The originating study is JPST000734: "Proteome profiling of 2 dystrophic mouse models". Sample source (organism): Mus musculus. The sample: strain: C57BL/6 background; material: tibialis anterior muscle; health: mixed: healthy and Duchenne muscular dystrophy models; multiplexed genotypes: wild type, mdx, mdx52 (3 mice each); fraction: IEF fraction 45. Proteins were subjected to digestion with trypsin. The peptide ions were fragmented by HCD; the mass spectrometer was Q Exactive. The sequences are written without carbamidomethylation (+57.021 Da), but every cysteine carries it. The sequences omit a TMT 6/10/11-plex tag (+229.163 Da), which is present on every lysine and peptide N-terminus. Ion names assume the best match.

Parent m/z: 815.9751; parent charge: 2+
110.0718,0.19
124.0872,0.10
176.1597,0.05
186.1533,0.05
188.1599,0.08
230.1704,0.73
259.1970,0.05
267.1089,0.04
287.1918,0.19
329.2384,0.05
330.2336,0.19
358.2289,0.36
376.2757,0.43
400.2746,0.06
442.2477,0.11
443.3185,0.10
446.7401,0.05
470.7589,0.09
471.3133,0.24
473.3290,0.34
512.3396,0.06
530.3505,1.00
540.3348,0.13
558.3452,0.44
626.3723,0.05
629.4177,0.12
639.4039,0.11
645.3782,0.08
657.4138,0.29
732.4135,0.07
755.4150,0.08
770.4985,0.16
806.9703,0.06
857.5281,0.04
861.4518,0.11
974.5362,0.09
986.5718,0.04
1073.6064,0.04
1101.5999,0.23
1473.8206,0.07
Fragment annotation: {"y1": 376.2757, "y2": 473.3290, "y3": 530.3505, "y4": 645.3782, "y6": 861.4518, "y7": 974.5362, "y8": 1073.6064, "b1": 287.1918, "b2": 358.2289, "b3": 471.3133, "b4": 558.3452, "b5": 657.4138, "b6": 770.4985, "b7": 857.5281, "b8": 986.5718, "b9": 1101.5999, "y3-H2O": 512.3396, "b4-H2O": 540.3348, "b5-H2O": 639.4039, "a1": 259.1970, "a2": 330.2336, "a3": 443.3185, "a5": 629.4177, "p-H2O(2+)": 806.9703, "whole tag": 230.1704}
Proposed sequence: GALSVISEDGPK [confident, 99%]
Mods: only the fixed ones
Chemical formula: C66[13C]8H125N15[15N]2O23
Calculated monoisotopic mass: 1629.9343 Da
Explained intensity: 83%
Bonds covered: 11 of 11
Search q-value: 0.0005
From protein: FHF complex subunit HOOK interacting protein 2A (Fhip2a, Q8CDM8)
Residues: 184-195
Species: Mus musculus
Measured neutral mass: 1629.936 Da